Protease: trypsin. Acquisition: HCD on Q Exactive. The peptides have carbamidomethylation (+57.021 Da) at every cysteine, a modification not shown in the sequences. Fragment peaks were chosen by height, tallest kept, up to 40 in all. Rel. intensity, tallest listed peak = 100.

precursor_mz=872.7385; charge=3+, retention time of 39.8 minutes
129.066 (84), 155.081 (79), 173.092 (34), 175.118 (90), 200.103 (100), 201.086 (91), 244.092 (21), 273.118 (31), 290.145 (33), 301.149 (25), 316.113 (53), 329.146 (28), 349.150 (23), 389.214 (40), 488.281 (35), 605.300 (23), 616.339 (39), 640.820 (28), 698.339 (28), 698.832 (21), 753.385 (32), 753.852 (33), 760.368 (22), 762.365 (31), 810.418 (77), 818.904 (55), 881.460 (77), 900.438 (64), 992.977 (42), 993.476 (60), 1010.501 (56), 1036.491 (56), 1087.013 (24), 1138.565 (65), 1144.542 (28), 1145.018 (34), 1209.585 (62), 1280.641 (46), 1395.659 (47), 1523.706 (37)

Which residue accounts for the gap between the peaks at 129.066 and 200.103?
Subtraction gives 71.037, which matches the residue mass of alanine (A) (71.037).

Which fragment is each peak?
y1 +R = 175.12; y2 +D = 290.15; y3 +V = 389.21; y4 +V = 488.28; y5 +Q = 616.34; y7 +GH = 810.42; y8 +A = 881.46; y9 +E = 1010.50; y10 +Q = 1138.57; y11 +A = 1209.59; y11++ = 605.30; y12 +A = 1280.64; y12++ = 640.82; y13 +D = 1395.66; y13++ = 698.34; y14 +Q = 1523.71; y14++ = 762.37; y15++ +L = 818.90; y16++ +Y = 900.44; y18++ +GQ = 992.98; y19++ +S = 1036.49; y20++ +T = 1087.01; y21++ +D = 1144.54; b2 +GA = 129.07; b3 +A = 200.10; b4 +E = 329.15; y2-NH3 = 273.12; y9-NH3 = 993.48; y14-NH3++ = 753.85; a4 = 301.15; internal AE-CO = 173.09; internal AE = 201.09; internal QD = 244.09; internal AED = 316.11; internal GQY = 349.15

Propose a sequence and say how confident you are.
GAAEDTSGQYLQDAAQEAGHQVVDR 99%

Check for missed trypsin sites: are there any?
It has none.